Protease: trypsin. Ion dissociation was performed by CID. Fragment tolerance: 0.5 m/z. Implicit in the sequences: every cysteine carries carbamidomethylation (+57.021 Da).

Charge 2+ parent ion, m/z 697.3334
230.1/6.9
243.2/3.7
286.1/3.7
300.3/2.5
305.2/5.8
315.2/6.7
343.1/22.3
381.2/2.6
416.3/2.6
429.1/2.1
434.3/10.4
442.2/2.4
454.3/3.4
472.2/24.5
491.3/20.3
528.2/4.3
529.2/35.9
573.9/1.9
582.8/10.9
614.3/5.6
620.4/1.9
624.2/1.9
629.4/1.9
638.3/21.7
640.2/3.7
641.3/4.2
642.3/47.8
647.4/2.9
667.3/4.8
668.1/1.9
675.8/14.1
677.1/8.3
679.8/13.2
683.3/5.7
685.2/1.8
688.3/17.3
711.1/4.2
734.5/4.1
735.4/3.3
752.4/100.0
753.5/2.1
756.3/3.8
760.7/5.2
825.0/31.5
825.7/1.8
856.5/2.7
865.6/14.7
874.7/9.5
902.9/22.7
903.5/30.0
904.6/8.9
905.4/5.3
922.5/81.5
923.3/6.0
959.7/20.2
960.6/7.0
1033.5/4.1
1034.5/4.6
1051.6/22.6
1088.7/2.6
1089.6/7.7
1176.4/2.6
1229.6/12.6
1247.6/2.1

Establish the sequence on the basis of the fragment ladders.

In neutral form, the 2+ precursor at m/z 697.3334 has a mass of 1392.652 Da.

y ladder from the C-terminus, baseline water + proton = 19.018:
y? 305.2: +286.2 = a gap, not read here
y? 434.3: +129.1 = E
y? 491.3: +57.0 = G
y? 638.3: +147.0 = F
y? 752.4: +114.1 = N
y? 865.6: +113.2 = L/I
y? 922.5: +56.9 = G
y? 1051.6: +129.1 = E
Last y ion to whole peptide (MH+): 342.1 = perhaps R + W (order unknown)

b-ion series, N-terminus onward, starting at 1.007 (a proton):
b2 230.1: +229.1 = perhaps D + N, or K/Q + T (order unknown)
b3 343.1: +113.0 = L/I
b4 472.2: +129.1 = E
b5 529.2: +57.0 = G
b6 642.3: +113.1 = L/I
b7 756.3: +114.0 = N
b8 903.5: +147.2 = F
b? 1089.6: +186.1 = perhaps W, or A + D, or E + G, or S + V (order unknown)
b? 1176.4: +86.8 = S
b? 1247.6: +71.2 = A
Whole peptide (MH+, less water) minus the last b ion: 128.0 = K/Q

The steps fix [229.1]LEGLNFGESA(K/Q), where a mass stands for residues that they leave open. L = Leu or Ile.

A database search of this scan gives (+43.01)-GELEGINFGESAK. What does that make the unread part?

229.1 = (+43.01)-GE (calculated 229.070)
Its calculated mass is 1392.652 Da, and the precursor gives 1392.652.

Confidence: probable, 90%
Peak assignments: 752.4 -> y7, 922.5 -> y9, 642.3 -> b6, 529.2 -> b5, 903.5 -> b8, 472.2 -> b4, 1051.6 -> y10, 343.1 -> b3, 638.3 -> y6, 491.3 -> y5, 688.3 -> precursor-H2O++, 865.6 -> y8, 1229.6 -> b12-H2O, 582.8 -> y11++, 434.3 -> y4, 904.6 -> b8 M+1, 1089.6 -> b10, 230.1 -> b2, 315.2 -> a3, 305.2 -> y3, 614.3 -> a6, 1034.5 -> y10-NH3, 1033.5 -> y10-H2O, 734.5 -> y7-H2O, 756.3 -> b7, 454.3 -> b4-H2O, 647.4 -> y12++, 416.3 -> y4-H2O, 1176.4 -> b11, 753.5 -> y7 M+1, 1247.6 -> b12, 620.4 -> y6-H2O